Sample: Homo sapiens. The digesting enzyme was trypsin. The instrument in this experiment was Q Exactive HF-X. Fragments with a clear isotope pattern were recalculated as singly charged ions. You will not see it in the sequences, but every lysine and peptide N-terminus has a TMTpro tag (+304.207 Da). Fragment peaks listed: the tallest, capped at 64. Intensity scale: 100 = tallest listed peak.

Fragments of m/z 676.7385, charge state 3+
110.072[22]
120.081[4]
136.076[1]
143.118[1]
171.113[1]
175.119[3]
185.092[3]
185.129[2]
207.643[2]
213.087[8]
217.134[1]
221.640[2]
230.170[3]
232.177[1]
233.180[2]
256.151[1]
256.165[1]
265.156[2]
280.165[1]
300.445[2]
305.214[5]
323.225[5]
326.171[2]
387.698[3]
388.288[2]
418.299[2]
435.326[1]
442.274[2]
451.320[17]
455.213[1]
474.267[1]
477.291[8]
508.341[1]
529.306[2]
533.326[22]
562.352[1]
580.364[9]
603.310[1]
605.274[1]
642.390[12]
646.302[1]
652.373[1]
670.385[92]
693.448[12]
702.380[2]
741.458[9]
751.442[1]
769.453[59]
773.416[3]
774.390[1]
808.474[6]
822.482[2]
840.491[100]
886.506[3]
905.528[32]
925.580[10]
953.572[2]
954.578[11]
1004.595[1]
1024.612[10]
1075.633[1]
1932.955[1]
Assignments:
y1 +K 451.320
y2 +E 580.364
y3 +L 693.448
y4 +D 808.474
y5 +P 905.528
y6 +V 1004.595
y7 +A 1075.633
b1 +L 418.299
b2 +N[Deamidated] 533.326
b3 +H 670.385
b4 +V 769.453
b5 +A 840.491
b6 +I 953.572
b6 2+ 477.291
b7 +A 1024.612
y2-H2O 562.352
b3-H2O 652.373
b4-H2O 751.442
b5-H2O 822.482
a3 642.390
a4 741.458
a6 925.580
internal-VA-CO 143.118
internal-VA 171.113
internal-PD-CO 185.092
internal-AI 185.129
internal-PD 213.087
internal-AIA 256.165
internal-PDL 326.171
internal-PDLE 455.213
H immonium 110.072
intact tag 305.214
Assignment: LN[Deamidated]HVAIAVPDLEK 99%
Modified residues: deamidation on N2
Calculated mass: 2027.1912 Da
Precursor error: +1.2 ppm
Backbone bonds with an ion: 12 of 12
Protein: Methylmalonyl-CoA epimerase, mitochondrial (MCEE, Q96PE7)
Protein's organism: Homo sapiens
Measured neutral mass: 2027.194 Da
Order not shown by the fragments: none